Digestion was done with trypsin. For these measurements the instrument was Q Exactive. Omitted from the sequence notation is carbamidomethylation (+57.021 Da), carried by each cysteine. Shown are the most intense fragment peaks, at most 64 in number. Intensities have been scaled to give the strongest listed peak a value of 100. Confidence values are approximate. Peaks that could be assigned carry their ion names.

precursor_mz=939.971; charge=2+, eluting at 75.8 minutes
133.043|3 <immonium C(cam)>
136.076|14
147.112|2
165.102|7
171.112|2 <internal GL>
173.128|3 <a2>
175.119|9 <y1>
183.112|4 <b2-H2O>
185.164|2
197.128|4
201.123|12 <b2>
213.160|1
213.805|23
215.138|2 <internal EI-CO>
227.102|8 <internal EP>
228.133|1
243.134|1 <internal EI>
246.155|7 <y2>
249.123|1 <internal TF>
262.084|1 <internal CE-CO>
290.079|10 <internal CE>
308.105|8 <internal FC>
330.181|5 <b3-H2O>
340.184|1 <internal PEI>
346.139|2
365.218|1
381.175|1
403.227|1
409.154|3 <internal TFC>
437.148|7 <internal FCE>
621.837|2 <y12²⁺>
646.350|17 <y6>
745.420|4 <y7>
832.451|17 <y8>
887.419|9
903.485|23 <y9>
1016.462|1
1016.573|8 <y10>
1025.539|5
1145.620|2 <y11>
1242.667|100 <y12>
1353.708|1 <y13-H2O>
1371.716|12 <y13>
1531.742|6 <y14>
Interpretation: VTFCEPEIASVGLSE[Methyl]AR (probable)
PTMs: methylation on E15
Monoisotopic mass: 1877.9193 Da
Matched intensity: 79%
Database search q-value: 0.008
Neutral mass: 1877.927 Da
Residues the ladder does not order: V1-T2, G12-E15